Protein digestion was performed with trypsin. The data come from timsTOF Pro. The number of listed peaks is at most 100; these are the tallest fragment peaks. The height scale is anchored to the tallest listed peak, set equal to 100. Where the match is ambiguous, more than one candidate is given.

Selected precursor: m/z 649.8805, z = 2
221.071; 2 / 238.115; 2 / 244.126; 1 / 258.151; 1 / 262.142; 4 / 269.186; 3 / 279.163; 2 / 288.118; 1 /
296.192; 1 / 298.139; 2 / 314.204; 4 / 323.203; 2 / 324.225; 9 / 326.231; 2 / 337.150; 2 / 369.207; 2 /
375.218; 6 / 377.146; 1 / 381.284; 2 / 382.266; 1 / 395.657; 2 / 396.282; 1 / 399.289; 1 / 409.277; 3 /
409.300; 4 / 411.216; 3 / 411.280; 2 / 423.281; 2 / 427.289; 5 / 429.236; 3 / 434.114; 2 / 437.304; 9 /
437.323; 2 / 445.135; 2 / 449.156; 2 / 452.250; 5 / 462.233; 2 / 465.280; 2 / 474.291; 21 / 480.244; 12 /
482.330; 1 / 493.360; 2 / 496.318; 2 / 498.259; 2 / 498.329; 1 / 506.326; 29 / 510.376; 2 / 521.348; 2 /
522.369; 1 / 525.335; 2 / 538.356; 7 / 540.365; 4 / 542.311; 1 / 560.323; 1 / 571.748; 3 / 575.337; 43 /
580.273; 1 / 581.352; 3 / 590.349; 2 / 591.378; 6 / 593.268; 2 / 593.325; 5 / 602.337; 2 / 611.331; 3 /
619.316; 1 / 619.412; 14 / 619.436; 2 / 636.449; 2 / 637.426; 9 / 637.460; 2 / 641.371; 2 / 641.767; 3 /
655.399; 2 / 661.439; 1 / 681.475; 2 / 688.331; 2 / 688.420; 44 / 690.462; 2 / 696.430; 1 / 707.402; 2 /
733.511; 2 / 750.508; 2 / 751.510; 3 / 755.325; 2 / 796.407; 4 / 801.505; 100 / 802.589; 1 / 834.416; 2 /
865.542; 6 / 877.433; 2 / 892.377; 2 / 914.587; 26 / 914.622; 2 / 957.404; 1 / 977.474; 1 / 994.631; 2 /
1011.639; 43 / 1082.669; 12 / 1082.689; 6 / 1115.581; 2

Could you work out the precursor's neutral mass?
The calculation (m/z − 1.00728) × 2 returns 1297.746 Da.

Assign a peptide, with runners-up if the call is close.
ESAPLLLTVIDK [0.99]

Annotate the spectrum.
244.126 = y(2)-H2O; 262.142 = y(2); 288.118 = b(3); 314.204 = int. LTV; 324.225 = int. PLL; 375.218 = y(3); 427.289 = int. LLTV; 429.236 = int. TVID; 474.291 = y(4); 480.244 = b(5)-H2O; 498.259 = b(5); 506.326 = y(9)^2; 538.356 = int. PLLLT; 575.337 = y(5); 593.325 = b(6)-H2O; 611.331 = b(6); 637.426 = int. PLLLTV; 641.371 = parent-NH3^2; 688.420 = y(6); 801.505 = y(7); 914.587 = y(8); 1011.639 = y(9); 1082.689 = y(10)

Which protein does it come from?
Cadherin domain-containing protein (A0A8C9ZDM0, Sander lucioperca), residues 481 to 492.